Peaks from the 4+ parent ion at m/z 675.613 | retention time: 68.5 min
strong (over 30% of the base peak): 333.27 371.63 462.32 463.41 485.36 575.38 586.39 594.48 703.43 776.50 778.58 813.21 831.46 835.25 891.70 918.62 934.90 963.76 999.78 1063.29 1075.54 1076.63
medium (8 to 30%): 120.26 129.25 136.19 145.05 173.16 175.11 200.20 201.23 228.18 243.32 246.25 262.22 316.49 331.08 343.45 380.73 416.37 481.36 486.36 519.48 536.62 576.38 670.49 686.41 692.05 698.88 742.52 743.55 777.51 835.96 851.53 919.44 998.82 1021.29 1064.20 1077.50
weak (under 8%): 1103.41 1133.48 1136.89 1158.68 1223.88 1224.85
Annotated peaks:
462.32: y4
1075.54: b9
575.38: y5
835.25: b14^2
778.58: b13^2
891.70: b15^2
1076.63: b9+i
813.21: y15^2
703.43: y6
963.76: b17^2
918.62: y9
1063.29: b19^2
333.27: y3
463.41: y4+i
831.46: y8
934.90: b16^2
686.41: y13^2 or y6-NH3
200.20: a2
416.37: y8^2
576.38: y5+i
519.48: b13^3
742.52: b6-H2O
919.44: y9+i
380.73: b6^2
175.11: y1
1021.29: y19^2
120.26: F immonium
228.18: b2
262.22: y2
Putative IDs:
1. ARHFFTVTDPRNLLLSGAQLEASR 0.99
Mods: none
Molecular formula: C119H191N37O35
Calculated monoisotopic mass: 2698.4303 Da
Matched intensity: 62%
Cleavages seen: 15 of 23
Taxon: Homo sapiens
Precursor neutral mass: 2698.423 Da
Residues the ladder does not order: A1-R2, H3-F5, V7-D9, P10-L13

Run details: Origin (species): Homo sapiens. Sample details: strain: MDA-MB-231; material: cell lysate; treatment: plated on fibrillar type I collagen; time: 90 min on collagen; extract: anti-GFP immunoprecipitation (GFP-Trap), on-bead digest. Proteins were proteolysed with trypsin. The mass spectrometer used was Orbitrap Fusion, with HCD as the fragmentation method. Low-resolution MS/MS; allow 0.5 m/z on fragment masses.